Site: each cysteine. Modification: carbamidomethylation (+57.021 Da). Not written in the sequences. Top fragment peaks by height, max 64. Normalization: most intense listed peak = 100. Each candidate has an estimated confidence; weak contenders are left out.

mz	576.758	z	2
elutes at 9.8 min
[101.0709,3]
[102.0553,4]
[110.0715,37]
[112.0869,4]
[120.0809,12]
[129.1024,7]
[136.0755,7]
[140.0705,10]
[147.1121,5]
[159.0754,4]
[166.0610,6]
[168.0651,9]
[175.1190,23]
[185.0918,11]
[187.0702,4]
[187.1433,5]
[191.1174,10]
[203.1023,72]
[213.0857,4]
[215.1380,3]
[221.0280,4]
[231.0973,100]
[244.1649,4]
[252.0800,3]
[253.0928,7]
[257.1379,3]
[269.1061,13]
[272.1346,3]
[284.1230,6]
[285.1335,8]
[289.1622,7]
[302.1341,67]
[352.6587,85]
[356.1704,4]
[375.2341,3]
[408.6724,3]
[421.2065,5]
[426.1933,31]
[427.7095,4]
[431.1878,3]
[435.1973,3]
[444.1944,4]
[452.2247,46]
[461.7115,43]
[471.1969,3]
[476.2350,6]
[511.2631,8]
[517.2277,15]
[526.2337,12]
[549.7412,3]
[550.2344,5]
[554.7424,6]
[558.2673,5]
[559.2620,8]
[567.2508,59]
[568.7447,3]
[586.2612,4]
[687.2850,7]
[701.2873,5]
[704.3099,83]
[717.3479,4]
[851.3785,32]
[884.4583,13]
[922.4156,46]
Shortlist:
- TEAFHDYNR - 99%
Mods: none | Chemical formula: C50H69N15O17 | Backbone bonds with an ion: 8 of 8 | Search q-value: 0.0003 | Peptide ends: one end was not made by the enzyme
Ion assignments: 175.1190 y1, 289.1622 y2, 452.2247 y3, 567.2508 y4, 704.3099 y5, 352.6587 y5++, 851.3785 y6, 426.1933 y6++, 922.4156 y7, 461.7115 y7++, 526.2337 y8++, 231.0973 b2, 302.1341 b3, 586.2612 b5, 701.2873 b6, 272.1346 y2-NH3, 435.1973 y3-NH3, 687.2850 y5-NH3, 517.2277 y8-H2O++, 213.0857 b2-H2O, 284.1230 b3-H2O, 431.1878 b4-H2O, 203.1023 a2, 558.2673 a5, 253.0928 internal-HD, 257.1379 internal-FH-CO, 285.1335 internal-FH, 356.1704 internal-AFH, 471.1969 internal-AFHD, 102.0553 imm(E), 110.0715 imm(H), 112.0869 imm(R-NH3), 120.0809 imm(F), 136.0755 imm(Y)

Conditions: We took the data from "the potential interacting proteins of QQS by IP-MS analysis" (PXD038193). The sample originates from Arabidopsis thaliana. Experimental condition: material: anthers; time: flower stage 12-15; genotype: wild type; extract: anti-FLAG immunoprecipitation. Cleaved with trypsin. Instrument: LTQ, HCD.